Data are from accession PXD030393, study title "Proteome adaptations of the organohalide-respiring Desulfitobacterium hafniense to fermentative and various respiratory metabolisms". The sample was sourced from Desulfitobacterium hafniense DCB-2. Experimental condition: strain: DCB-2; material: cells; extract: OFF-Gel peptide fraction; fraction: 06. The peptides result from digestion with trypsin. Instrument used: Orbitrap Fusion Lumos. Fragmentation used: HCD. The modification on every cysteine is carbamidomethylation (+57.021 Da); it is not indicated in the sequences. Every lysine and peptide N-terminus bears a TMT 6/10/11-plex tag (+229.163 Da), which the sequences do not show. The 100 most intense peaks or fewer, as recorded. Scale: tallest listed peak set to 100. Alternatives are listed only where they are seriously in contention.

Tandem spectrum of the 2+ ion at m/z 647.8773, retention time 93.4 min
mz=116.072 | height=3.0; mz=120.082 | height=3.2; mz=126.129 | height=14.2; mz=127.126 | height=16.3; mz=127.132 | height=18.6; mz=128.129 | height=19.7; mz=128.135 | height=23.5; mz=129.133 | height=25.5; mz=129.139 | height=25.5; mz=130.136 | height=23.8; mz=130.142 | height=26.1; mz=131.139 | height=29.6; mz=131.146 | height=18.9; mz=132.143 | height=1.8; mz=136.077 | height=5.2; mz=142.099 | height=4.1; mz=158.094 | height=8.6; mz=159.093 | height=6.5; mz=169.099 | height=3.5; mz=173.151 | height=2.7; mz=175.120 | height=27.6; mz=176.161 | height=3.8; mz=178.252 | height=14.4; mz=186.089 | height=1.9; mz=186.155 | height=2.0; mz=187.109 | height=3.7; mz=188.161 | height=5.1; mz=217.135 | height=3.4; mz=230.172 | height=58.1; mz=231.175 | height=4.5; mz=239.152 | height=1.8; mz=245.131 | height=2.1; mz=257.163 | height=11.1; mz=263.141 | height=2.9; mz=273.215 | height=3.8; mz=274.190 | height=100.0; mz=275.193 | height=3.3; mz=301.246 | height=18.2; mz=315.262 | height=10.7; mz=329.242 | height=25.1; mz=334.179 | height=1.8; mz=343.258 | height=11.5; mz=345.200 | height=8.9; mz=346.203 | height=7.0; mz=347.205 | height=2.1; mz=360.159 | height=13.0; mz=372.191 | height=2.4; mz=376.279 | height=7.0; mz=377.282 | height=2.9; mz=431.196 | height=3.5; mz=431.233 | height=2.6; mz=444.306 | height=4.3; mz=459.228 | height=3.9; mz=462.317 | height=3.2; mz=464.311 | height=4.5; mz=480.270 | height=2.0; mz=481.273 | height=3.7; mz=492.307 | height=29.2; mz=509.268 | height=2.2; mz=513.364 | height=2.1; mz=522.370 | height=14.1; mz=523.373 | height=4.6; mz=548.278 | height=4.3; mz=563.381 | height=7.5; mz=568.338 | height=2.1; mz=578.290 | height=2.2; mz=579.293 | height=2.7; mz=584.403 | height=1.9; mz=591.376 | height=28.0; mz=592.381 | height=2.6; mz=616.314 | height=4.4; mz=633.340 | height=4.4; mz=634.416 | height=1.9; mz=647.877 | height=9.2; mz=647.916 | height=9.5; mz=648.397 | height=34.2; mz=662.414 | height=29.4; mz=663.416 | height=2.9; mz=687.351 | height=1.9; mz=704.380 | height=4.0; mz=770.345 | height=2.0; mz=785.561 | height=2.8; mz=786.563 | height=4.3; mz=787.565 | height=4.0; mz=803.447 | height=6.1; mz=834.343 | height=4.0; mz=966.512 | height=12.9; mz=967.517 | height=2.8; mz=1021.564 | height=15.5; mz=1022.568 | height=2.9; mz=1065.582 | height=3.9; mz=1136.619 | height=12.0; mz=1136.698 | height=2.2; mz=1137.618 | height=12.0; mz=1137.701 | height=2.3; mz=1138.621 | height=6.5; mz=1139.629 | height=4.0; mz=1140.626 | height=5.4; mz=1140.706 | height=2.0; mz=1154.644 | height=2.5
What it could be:
- VYVAPFDVR (very high, 99%)
Elemental formula: C59[13C]4H96N13[15N]O15; Organism: Desulfitobacterium hafniense; Measured neutral mass: 1293.740 Da
What each peak is: 120.082 (F immonium), 126.129 (tag reporter), 127.126 (tag reporter), 127.132 (tag reporter), 128.129 (tag reporter), 128.135 (tag reporter), 129.133 (tag reporter), 129.139 (tag reporter), 130.136 (tag reporter), 130.142 (tag reporter), 131.139 (tag reporter), 131.146 (tag reporter), 132.143 (tag reporter 13C), 136.077 (Y immonium), 158.094 (y1-NH3), 169.099 (internal AP), 175.120 (y1), 217.135 (internal PF-CO), 230.172 (intact tag), 231.175 (intact tag 13C), 245.131 (internal PF), 257.163 (y2-NH3), 263.141 (internal YV), 274.190 (y2), 275.193 (y2 13C), 301.246 (a1), 329.242 (b1), 334.179 (internal YVA), 360.159 (internal PFD), 372.191 (y3-NH3), 431.196 (internal APFD), 431.233 (internal YVAP), 459.228 (internal PFDV), 464.311 (a2), 492.307 (b2), 563.381 (a3), 591.376 (b3), 592.381 (b3 13C), 616.314 (y5-NH3), 633.340 (y5), 634.416 (a4), 647.877 (precursor++), 662.414 (b4), 663.416 (b4 13C), 687.351 (y6-NH3), 704.380 (y6), 803.447 (y7), 966.512 (y8), 967.517 (y8 13C), 1021.564 (b7), 1022.568 (b7 13C)